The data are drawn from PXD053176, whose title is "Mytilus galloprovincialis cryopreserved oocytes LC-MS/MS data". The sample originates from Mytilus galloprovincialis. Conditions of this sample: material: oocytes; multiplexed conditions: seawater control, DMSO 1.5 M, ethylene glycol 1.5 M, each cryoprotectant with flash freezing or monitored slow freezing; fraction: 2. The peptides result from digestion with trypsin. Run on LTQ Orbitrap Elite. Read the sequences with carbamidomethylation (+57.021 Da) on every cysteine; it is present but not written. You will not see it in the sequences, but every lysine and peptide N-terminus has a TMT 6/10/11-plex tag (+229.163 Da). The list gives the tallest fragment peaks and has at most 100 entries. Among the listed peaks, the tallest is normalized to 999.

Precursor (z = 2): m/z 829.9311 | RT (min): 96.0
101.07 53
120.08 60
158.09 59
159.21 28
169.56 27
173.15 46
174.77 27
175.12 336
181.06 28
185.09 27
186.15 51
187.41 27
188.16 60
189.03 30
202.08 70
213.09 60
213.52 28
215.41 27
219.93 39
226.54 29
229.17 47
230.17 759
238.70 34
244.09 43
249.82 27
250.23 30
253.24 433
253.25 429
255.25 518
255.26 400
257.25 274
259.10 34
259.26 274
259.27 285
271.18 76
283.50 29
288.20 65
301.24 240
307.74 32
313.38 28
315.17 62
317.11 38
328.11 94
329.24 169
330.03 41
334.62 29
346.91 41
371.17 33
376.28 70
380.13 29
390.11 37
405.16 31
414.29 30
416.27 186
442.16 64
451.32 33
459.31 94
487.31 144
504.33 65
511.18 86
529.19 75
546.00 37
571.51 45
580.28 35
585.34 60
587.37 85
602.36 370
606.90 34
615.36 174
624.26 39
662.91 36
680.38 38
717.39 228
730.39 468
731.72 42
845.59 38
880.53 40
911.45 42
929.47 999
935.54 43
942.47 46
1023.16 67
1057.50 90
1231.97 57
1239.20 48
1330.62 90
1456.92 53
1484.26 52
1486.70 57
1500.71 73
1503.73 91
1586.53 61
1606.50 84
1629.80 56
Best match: VSAQDPDDNSILR
Assignment confidence: 0.99
Other possibilities: none in contention
Chemical formula: C66[13C]4H116N19[15N]O26
Backbone bonds with an ion: 9 of 12
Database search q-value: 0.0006
Protein match: cellulase (MGAL_10B058072, A0A8B6CAT4)
Species: Mytilus galloprovincialis
Order taken from the database: P6-D7, N9-I11
Identified fragments:
- 101.07: immonium Q
- 158.09: y1-NH3+
- 175.12: y1+
- 230.17: cleaved tag
- 271.18: y2-NH3+
- 288.20: y2+
- 301.24: a1+
- 315.17: internal-NSI
- 317.11: internal-DNS
- 328.11: internal-DPD
- 329.24: b1+
- 416.27: b2+
- 442.16: internal-PDDN
- 459.31: a3+
- 487.31: b3+
- 529.19: internal-PDDNS
- 585.34: y5-NH3+
- 587.37: a4+
- 602.36: y5+
- 615.36: b4+
- 717.39: y6+
- 730.39: b5+
- 911.45: y8-H2O+
- 929.47: y8+
- 942.47: b7+
- 1057.50: b8+
- 1330.62: y12+